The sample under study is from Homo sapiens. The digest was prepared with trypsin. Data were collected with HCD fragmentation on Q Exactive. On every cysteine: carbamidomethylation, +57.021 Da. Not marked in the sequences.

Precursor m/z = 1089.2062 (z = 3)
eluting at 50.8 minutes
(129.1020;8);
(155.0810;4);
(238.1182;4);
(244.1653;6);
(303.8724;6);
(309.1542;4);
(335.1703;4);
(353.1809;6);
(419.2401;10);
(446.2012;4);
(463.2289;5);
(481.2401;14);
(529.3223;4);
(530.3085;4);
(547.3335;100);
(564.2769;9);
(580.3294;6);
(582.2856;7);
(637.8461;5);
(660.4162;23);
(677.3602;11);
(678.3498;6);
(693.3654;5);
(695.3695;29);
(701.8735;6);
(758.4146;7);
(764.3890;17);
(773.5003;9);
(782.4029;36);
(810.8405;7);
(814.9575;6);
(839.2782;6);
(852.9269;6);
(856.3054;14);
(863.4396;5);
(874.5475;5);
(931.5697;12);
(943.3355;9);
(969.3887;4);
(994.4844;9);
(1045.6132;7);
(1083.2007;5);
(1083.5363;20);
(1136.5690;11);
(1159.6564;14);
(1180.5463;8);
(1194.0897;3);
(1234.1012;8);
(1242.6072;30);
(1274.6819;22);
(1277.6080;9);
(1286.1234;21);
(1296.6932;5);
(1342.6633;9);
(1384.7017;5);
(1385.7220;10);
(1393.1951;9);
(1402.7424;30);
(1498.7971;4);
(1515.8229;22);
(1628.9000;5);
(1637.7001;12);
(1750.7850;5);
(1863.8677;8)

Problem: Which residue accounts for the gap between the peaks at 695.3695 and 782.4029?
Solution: For a gap of 87.0334, the match is serine (S), with residue mass 87.0320.

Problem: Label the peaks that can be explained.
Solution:
547.33: y4
660.42: y5
773.50: y6
874.55: y7
931.57: y8
1045.61: y9
1159.66: y10
580.33: y10++
1274.68: y11
637.85: y11++
1402.74: y12
701.87: y12++
1515.82: y13
758.41: y13++
1628.90: y14
814.96: y14++
1136.57: y20++
1194.09: y21++
1242.61: y22++
1286.12: y23++
1342.66: y24++
1393.20: y25++
155.08: b2
353.18: b4
481.24: b5
582.29: b6
695.37: b7
782.40: b8
994.48: b10
1180.55: b12
1637.70: b16
1750.79: b17
1863.87: b18
129.10: y1-H2O
529.32: y4-H2O
530.31: y4-NH3
1385.72: y12-NH3
693.37: y12-NH3++
1498.80: y13-NH3
1234.10: y22-NH3++
1277.61: y23-NH3++
335.17: b4-H2O
463.23: b5-H2O
564.28: b6-H2O
677.36: b7-H2O
678.35: b7-NH3
764.39: b8-H2O
1083.20: precursor-H2O+++
1083.54: precursor-NH3+++

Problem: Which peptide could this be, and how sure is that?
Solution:
1) PGPTQTLSPN[Deamidated]GENNNDIIQDNNGTIIPFRK 0.98

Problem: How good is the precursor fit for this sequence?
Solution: Calculated m/z: 1089.2076; error: -1.3 ppm.

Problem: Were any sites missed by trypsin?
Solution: It contains 1, located after R29.

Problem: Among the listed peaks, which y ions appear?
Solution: y4, y5, y6, y7, y8, y9, y10, y11, y12, y13, y14, y20, y21, y22, y23, y24 and y25.

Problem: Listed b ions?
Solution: b2, b4, b5, b6, b7, b8, b10, b12, b16, b17 and b18.